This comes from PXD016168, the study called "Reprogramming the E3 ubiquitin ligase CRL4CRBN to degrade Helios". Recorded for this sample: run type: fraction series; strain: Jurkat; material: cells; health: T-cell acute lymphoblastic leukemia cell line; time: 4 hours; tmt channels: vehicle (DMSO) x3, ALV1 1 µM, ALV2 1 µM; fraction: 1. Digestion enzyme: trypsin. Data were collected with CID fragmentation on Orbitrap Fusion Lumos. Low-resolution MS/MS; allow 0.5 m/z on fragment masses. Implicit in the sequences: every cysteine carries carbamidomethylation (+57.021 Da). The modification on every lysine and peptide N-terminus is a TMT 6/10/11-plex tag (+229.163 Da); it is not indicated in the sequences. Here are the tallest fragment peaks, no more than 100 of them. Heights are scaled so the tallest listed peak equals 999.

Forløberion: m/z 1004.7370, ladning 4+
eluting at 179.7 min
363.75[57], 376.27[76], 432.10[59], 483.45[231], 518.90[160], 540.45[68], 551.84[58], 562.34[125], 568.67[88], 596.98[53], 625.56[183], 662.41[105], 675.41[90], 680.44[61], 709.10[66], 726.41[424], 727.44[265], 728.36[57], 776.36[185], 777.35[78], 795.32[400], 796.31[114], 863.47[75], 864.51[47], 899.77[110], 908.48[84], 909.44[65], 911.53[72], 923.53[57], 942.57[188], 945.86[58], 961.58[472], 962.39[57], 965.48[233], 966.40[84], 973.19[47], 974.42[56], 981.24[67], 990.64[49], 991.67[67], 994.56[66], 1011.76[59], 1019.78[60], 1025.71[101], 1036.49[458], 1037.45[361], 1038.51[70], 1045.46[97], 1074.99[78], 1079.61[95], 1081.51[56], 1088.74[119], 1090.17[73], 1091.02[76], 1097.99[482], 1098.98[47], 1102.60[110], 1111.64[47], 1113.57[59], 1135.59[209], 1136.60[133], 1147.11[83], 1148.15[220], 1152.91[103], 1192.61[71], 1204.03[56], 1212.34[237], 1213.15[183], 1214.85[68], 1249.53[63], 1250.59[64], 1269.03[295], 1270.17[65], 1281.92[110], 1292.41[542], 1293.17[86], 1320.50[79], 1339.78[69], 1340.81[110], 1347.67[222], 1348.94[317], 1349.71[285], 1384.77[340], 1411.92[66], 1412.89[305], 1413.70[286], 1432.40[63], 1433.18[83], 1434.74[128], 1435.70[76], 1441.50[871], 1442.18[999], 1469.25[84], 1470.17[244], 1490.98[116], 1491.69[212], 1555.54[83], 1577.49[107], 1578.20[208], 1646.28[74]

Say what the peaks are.
y26++ 1441.50
y26+++ 961.58
b8 1036.49
y6 726.41
b5 795.32
b8 13C 1037.45
y23++ 1348.94
y25++ 1412.89
y22++ 1269.03
y21++ 1212.34
b7 965.48
b7++ 483.45
b9 1135.59
y13++ 776.36
b8++ 518.90
b9 13C 1136.60
y27++ 1490.98
b5 13C 796.31
y23+++ 899.77
b28++ 1577.49
y11++ or b4-H2O 662.41
y18++ 1025.71
y9 1079.61
b7 13C 966.40
b26++ 1469.25
b6 908.48
b12 1320.50
y7 863.47
b10 1192.61
y9++ 540.45
b11 1249.53
b4 680.44
y6++ 363.75
y7 13C 864.51

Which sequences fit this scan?
AYTDDLGAVGGACLEDEASALRLDEDSEHPPMILR, very high

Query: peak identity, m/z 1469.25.
What appears at m/z 1469.25 is b26++, namely the first 26 residues (AYTDDLGAVGGACLEDEASALRLDED), charge 2+.